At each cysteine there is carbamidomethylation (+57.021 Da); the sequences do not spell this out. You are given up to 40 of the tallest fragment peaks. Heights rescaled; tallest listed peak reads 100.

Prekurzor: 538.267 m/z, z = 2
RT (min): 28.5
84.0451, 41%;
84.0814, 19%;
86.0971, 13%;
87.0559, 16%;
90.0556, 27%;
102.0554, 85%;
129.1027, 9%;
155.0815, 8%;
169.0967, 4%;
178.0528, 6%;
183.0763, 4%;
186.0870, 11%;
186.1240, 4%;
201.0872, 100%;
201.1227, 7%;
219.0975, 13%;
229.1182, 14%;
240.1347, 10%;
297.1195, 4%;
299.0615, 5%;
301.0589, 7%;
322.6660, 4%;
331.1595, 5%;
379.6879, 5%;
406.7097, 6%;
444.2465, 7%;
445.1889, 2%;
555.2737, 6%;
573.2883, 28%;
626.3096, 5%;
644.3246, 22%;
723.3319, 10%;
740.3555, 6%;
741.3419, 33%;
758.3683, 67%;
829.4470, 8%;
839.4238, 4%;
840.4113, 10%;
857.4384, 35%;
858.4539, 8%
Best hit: KSDLEANVEA
Est. probability: 0.99
Formula: C44H74N12O19
Calculated mass: 1074.5193 Da
Matched intensity: 87%
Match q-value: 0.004
Measured neutral mass: 1074.519 Da
Cleavage: one end was not made by the enzyme
Ions assigned:
m/z 84.0451: E-H2O immonium
m/z 84.0814: K-NH3 immonium
m/z 86.0971: L/I immonium
m/z 87.0559: N immonium
m/z 90.0556: y1
m/z 102.0554: E immonium
m/z 186.0870: int(AN)
m/z 201.0872: y2-H2O
m/z 201.1227: int(DL-CO)
m/z 219.0975: y2
m/z 229.1182: int(DL)
m/z 322.6660: b6++
m/z 331.1595: b3
m/z 379.6879: b7++
m/z 444.2465: b4
m/z 555.2737: b5-H2O
m/z 573.2883: b5
m/z 626.3096: b6-H2O
m/z 644.3246: b6
m/z 740.3555: b7-H2O
m/z 741.3419: b7-NH3
m/z 758.3683: b7
m/z 829.4470: a8
m/z 839.4238: b8-H2O
m/z 840.4113: b8-NH3
m/z 857.4384: b8

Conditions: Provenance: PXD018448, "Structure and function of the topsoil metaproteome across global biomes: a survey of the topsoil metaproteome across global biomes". Recorded for this sample: organism: soil microbial community; material: topsoil (0-10 cm, composite); extract: SDS boiling extraction, in-gel tryptic digest. The digesting enzyme was trypsin. Instrument: Q Exactive (fragmentation by HCD).